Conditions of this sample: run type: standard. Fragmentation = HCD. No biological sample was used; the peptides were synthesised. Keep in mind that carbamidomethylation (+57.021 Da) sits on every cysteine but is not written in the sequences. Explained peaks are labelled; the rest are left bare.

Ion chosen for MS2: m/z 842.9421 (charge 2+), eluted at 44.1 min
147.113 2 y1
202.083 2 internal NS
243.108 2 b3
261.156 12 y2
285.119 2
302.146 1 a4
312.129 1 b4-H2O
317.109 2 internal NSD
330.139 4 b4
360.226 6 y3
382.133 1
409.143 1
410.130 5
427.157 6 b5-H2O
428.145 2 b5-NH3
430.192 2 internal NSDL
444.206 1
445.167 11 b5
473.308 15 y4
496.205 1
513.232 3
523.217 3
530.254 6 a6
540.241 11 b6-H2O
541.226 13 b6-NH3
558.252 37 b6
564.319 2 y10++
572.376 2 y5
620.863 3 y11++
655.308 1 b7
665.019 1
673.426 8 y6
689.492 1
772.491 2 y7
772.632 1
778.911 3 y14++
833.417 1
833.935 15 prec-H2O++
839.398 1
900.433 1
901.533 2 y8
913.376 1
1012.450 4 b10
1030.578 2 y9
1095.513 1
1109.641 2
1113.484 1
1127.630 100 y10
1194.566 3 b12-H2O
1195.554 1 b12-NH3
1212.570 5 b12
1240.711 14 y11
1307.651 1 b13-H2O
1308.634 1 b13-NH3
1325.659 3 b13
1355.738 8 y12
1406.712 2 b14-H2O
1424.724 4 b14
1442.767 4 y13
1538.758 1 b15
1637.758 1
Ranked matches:
1) GANSDLPEEVTVLVNK 0.99
Modifications: none; Molecular formula: C72H121N19O27; Monoisotopic mass: 1683.8679 Da; Precursor mass error: +1.0 ppm; Share of listed intensity explained: 92%; Bonds covered: 14 of 15